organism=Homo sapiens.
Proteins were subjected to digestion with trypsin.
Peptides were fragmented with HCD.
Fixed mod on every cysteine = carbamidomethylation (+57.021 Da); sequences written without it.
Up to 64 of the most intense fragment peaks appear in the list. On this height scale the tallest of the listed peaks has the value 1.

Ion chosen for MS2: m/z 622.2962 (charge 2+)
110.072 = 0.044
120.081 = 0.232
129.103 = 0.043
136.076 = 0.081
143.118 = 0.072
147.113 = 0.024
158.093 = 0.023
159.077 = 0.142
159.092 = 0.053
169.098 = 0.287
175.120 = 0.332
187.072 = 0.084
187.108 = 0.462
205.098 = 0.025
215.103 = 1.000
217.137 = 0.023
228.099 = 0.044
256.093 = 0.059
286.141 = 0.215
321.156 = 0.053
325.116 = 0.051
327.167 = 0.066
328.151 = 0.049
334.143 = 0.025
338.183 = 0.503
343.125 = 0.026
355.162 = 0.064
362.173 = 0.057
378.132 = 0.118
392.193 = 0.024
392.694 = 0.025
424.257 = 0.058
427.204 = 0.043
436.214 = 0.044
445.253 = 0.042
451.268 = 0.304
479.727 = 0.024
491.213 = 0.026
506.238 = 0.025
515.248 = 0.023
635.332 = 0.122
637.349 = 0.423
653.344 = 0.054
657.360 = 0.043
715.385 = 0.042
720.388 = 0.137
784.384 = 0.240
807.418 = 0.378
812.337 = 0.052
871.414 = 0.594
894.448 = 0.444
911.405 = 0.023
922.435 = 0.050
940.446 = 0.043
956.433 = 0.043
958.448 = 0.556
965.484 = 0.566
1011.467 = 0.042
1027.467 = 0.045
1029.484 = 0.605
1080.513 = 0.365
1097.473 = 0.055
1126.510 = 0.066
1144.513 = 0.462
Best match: VDASSM[Oxidation]WLYR (prob. 99%)
Elemental formula: C55H82N14O17S
Calculated mass: 1242.5703 Da
Error: +6.1 ppm
Backbone bonds with an ion: 9 of 9
Protein: Two pore channel protein 2 (TPCN2, Q8NHX9)
Position in protein: 66-75
Protein's organism: Homo sapiens
Observed mass: 1242.578 Da
Stretches of unproven order: none
Annotated peaks: 215.103: b2 | 1029.484: y8 | 871.414: y6 | 965.484: y8-CH4SO | 958.448: y7 | 338.183: y2 | 187.108: a2 | 1144.513: y9 | 894.448: y7-CH4SO | 637.349: y4 | 807.418: y6-CH4SO | 1080.513: y9-CH4SO | 175.120: y1 | 451.268: y3 | 784.384: y5 | 286.141: b3 | 159.077: int AS | 720.388: y5-CH4SO | 187.072: int DA | 136.076: Imm-Y | 1126.510: y9-H2O | 355.162: b4-H2O | 321.156: y2-NH3 | 159.092: Imm-W | 436.214: y6++ | 427.204: y6-H2O++ | 940.446: y7-H2O | 1011.467: y8-H2O | 392.694: y5++ | 506.238: y8-H2O++ | 479.727: y7++ | 515.248: y8++ | 158.093: y1-NH3